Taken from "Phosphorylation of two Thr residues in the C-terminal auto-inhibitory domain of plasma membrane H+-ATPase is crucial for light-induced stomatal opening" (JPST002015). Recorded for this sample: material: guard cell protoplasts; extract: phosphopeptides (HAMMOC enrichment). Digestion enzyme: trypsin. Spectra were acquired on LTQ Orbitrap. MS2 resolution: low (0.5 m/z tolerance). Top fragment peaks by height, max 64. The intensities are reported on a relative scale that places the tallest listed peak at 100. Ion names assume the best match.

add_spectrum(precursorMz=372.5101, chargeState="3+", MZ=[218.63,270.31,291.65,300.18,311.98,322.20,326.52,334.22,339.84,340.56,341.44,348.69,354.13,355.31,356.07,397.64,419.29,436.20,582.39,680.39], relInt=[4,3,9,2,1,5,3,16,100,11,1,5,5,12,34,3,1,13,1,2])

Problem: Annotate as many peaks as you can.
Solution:
218.63 → y3++
270.31 → b2
291.65 → b5-H3PO4++
322.20 → y2
339.84 → prec-H3PO4+++
340.56 → y5++ or b5++
348.69 → b6-H3PO4++
397.64 → b6++
436.20 → y3
582.39 → b5-H3PO4
680.39 → b5

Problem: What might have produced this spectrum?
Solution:
1. RIS(+79.97)GWNFR (confident, 99%)

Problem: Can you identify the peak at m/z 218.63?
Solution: The signal at m/z 218.63 is annotated y3++: the last 3 residues (NFR), charge 2+.

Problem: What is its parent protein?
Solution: Serine/threonine-protein kinase BLUS1 (BLUS1, O23304), residues 346 to 353.

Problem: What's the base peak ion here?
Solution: The ion prec-H3PO4+++ gives the peak at m/z 339.84; it corresponds to the whole peptide after loss of phosphoric acid.